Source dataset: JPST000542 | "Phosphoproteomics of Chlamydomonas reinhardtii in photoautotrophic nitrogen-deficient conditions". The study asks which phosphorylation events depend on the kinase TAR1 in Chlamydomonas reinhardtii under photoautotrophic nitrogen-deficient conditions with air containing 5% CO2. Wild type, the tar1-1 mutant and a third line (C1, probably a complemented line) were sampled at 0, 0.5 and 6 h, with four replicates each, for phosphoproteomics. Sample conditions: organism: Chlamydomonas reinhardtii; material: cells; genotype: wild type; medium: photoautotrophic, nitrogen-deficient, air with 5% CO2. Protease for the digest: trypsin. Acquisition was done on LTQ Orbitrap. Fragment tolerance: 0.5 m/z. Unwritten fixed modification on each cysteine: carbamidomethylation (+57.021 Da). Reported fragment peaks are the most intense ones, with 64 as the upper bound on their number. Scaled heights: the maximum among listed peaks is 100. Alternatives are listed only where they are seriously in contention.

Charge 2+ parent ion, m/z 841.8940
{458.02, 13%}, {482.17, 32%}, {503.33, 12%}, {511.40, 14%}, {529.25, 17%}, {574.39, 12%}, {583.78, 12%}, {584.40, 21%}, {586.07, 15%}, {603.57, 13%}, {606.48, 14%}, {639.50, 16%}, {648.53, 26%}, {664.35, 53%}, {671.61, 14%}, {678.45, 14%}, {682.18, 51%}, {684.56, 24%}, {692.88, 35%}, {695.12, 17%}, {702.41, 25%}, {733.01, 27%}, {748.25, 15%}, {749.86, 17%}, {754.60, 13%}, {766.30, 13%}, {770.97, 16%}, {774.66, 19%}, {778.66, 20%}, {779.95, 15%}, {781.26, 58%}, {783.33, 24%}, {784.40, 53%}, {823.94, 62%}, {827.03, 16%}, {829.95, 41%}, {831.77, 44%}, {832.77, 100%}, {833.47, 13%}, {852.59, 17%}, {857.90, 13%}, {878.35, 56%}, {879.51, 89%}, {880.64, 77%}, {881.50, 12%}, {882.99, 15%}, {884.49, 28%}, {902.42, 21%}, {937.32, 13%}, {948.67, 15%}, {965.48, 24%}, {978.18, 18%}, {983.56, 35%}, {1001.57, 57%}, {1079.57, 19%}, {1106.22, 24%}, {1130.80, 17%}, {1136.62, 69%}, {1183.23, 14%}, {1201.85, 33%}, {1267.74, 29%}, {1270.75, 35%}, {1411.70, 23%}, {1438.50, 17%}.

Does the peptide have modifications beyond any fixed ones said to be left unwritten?
Yes; phosphorylation on S14.

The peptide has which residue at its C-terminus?
Lysine [K].

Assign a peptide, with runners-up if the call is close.
1) SLAGSMGNLAVEAS(ph)PAK 99%

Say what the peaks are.
482.17 [y4], 682.18 [y6], 781.26 [y7], 852.59 [y8], 965.48 [y9], 1079.57 [y10], 1136.62 [y11], 1267.74 [y12], 1411.70 [y14], 902.42 [b10], 1001.57 [b11], 1130.80 [b12], 1201.85 [b13], 584.40 [y6-H3PO4], 754.60 [y8-H3PO4], 692.88 [y15-H3PO4++], 529.25 [b6-H2O], 884.49 [b10-H2O], 983.56 [b11-H2O], 1270.75 [b14-H3PO4], 832.77 [p-H2O++]

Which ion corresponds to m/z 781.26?
The peak at m/z 781.26 is y7: the last 7 residues (VEASPAK), charge 1+.